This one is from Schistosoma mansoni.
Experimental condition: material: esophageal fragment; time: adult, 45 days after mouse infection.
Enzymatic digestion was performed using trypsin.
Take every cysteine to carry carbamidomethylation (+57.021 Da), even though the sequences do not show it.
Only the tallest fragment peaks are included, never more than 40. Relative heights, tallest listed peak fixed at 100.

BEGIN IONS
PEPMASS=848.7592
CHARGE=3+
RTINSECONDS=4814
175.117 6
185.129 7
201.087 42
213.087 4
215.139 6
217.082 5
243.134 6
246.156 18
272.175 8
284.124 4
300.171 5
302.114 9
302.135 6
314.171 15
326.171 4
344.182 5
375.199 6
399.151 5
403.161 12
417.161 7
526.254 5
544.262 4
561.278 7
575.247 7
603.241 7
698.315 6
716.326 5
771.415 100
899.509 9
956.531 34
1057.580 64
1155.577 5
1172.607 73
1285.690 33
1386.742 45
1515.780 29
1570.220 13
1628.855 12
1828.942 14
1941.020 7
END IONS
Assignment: AETDWLAELETLDTGKPLWEAR, 0.99
Modified residues: none
Chemical formula: C114H174N28O38
Monoisotopic mass: 2543.2544 Da
From protein: Aldedh domain-containing protein (G4VAZ9)
Location: 101-122
Protein's organism: Schistosoma mansoni
Order taken from the database: A1-E2, A7-E8, P17-L18
Fragment assignments: y1 (175.117); y2 (246.156); y3 (375.199); y4 (561.278); y6 (771.415); y7 (899.509); y8 (956.531); y9 (1057.580); y10 (1172.607); y11 (1285.690); y12 (1386.742); y13 (1515.780); y14 (1628.855); y16 (1828.942); b2 (201.087); b3 (302.135); b4 (417.161); b5 (603.241); b6 (716.326); y10-NH3 (1155.577); b3-H2O (284.124); b4-H2O (399.151); b6-H2O (698.315); a5 (575.247); int LA (185.129); int TL (215.139); int TD (217.082); int EL (243.134); int WL-CO (272.175); int WL (300.171); int DW (302.114); int LAE (314.171); int LET-H2O (326.171); int LET (344.182); int TDW (403.161)